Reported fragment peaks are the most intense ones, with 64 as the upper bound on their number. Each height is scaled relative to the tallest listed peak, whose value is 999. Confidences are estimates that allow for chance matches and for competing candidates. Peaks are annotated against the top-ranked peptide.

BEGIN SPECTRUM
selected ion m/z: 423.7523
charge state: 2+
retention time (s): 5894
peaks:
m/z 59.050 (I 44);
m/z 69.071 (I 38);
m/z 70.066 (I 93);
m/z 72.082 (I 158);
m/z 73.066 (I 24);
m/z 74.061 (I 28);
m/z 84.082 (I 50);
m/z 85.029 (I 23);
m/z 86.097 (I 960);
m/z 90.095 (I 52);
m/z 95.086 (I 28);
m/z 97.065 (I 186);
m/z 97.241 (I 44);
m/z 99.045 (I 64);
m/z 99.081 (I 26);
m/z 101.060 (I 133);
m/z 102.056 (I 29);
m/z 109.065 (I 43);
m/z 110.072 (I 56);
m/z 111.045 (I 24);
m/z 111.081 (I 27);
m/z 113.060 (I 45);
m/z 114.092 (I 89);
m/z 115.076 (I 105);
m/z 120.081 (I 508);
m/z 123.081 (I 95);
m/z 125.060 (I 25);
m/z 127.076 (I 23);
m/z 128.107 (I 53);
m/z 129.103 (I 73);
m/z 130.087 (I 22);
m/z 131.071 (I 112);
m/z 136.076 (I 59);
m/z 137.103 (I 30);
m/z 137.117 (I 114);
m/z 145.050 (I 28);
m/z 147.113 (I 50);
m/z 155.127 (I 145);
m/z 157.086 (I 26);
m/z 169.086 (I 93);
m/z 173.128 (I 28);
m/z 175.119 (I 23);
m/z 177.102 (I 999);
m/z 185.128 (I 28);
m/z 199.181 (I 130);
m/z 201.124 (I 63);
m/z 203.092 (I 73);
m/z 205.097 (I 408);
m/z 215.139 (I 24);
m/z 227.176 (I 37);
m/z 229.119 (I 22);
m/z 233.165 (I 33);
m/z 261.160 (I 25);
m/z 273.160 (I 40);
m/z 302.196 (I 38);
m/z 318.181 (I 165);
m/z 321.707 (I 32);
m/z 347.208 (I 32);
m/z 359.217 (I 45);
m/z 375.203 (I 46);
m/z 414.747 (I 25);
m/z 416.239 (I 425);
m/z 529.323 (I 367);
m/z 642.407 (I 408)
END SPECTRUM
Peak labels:
y(1): 155.13
y(2): 302.20
y(3): 359.22
y(4): 416.24
y(5): 529.32
y(6): 642.41
y(6)++: 321.71
b(2): 205.10
b(3): 318.18
y(1)-H2O: 137.12
a(2): 177.10
p-H2O++: 414.75
int LI-CO: 199.18
int LI: 227.18
int FL-CO: 233.17
int FL: 261.16
int IGGF: 375.20
immonium L/I: 86.10
immonium F: 120.08
Proposed peptide: GFLIGGFK(+8.01) - secure
Elemental formula: C36[13C]6H63N7[15N]2O9 | Theoretical neutral mass: 845.4891 Da | Precursor error: +1.1 ppm | Protein: LD23647p (Dmel\CG5787, Q9VK59) | Position in protein: 679-686 | Organism: Drosophila melanogaster | Precursor neutral mass: 845.490 Da | Order taken from the database: G1-F2

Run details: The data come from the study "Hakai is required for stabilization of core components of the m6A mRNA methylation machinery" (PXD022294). In terms of species, the sample is from Drosophila melanogaster. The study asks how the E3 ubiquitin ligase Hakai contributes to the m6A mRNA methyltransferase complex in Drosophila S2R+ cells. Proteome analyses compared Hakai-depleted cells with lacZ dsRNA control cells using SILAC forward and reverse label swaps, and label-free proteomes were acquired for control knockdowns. Sample details: strain: S2R+; material: cells; silac mix: Hakai knockdown (heavy) vs lacZ control knockdown (light), forward. Proteins were proteolysed with trypsin. Acquisition details: instrument Q Exactive Plus, fragmentation HCD.